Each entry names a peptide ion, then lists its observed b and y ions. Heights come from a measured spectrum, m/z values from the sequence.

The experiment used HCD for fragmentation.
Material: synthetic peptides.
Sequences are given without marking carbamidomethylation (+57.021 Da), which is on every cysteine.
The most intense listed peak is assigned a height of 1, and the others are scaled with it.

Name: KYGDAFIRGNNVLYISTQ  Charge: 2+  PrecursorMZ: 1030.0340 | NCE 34
    147.076|1.000 <y1>
    248.124|0.650 <y2>
    292.166|0.120 <b2>
    335.156|0.200 <y3>
    349.187|0.040 <b3>
    448.240|0.070 <y4>
    464.214|0.220 <b4>
    535.251|0.060 <b5>
    611.304|0.050 <y5>
    618.810|0.400 <b11++>
    668.344|0.720 <b12++>
    682.320|0.070 <b6>
    724.388|0.020 <y6>
    724.886|0.780 <b13++>
    795.404|0.070 <b7>
    806.418|0.470 <b14++>
    862.960|0.060 <b15++>
    906.476|0.030 <b16++>
    951.505|0.090 <b8>
    1122.569|0.040 <b10>
    1236.612|0.090 <b11>
    1264.664|0.040 <y11>
    1335.680|0.090 <b12>
    1448.765|0.100 <b13>

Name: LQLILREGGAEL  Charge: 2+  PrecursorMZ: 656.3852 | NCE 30
    132.102|0.080 <y1>
    242.150|1.000 <b2>
    261.145|0.040 <y2>
    355.234|0.390 <b3>
    468.318|0.080 <b4>
    526.317|0.020 <b10++>
    575.267|0.020 <y6>
    581.402|0.010 <b5>
    590.838|0.140 <b11++>
    731.368|0.180 <y7>
    737.503|0.040 <b6>
    844.452|0.410 <y8>
    866.546|0.030 <b7>
    923.567|0.030 <b8>
    957.536|0.460 <y9>
    980.589|0.040 <b9>
    1051.626|0.150 <b10>
    1070.620|0.890 <y10>
    1180.668|0.080 <b11>
    1198.679|0.030 <y11>

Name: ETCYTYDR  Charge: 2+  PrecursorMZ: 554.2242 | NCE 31
    175.119|0.260 <y1>
    231.098|0.200 <b2>
    290.146|0.110 <y2>
    391.128|0.060 <b3>
    439.179|0.130 <y6++>
    453.209|0.280 <y3>
    554.257|1.000 <y4>
    717.320|0.590 <y5>
    877.351|0.640 <y6>

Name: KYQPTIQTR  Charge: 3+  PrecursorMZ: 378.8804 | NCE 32
    175.119|0.460 <y1>
    259.142|0.110 <b4++>
    276.167|0.300 <y2>
    292.166|0.090 <b2>
    309.666|0.030 <b5++>
    404.225|1.000 <y3>
    420.224|0.410 <b3>
    517.309|0.630 <y4>
    618.357|0.210 <y5>
    715.410|0.030 <y6>

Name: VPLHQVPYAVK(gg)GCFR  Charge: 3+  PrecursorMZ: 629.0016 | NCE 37
    175.119|0.170 <y1>
    197.128|0.100 <b2>
    288.169|0.050 <b5++>
    322.187|0.060 <y2>
    337.703|0.050 <b6++>
    386.229|0.040 <b7++>
    391.192|0.070 <y5++>
    440.727|0.060 <y6++>
    447.271|0.080 <b4>
    482.218|0.090 <y3>
    539.240|1.000 <y4>
    575.330|0.570 <b5>
    606.303|0.030 <y9++>
    674.398|0.520 <b6>
    781.377|0.770 <y5>
    880.446|0.370 <y6>
    934.515|0.070 <b8>
    951.483|0.340 <y7>
    1005.552|0.100 <b9>
    1104.620|0.020 <b10>
    1114.546|0.100 <y8>
    1211.599|0.190 <y9>
    1310.667|0.030 <y10>

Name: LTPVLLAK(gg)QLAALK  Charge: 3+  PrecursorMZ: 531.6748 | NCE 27
    147.113|0.080 <y1>
    215.139|0.290 <b2>
    260.197|0.080 <y2>
    331.234|0.090 <y3>
    402.271|0.110 <y4>
    443.279|0.030 <y7++>
    478.798|0.050 <y8++>
    515.355|0.090 <y5>
    524.344|0.010 <b5>
    535.340|0.050 <y9++>
    591.882|0.150 <y10++>
    641.416|0.030 <y11++>
    643.414|0.090 <y6>
    689.943|1.000 <y12++>
    740.466|0.040 <y13++>
    885.552|0.060 <y7>
    956.589|0.080 <y8>
    1069.673|0.070 <y9>
    1182.757|0.070 <y10>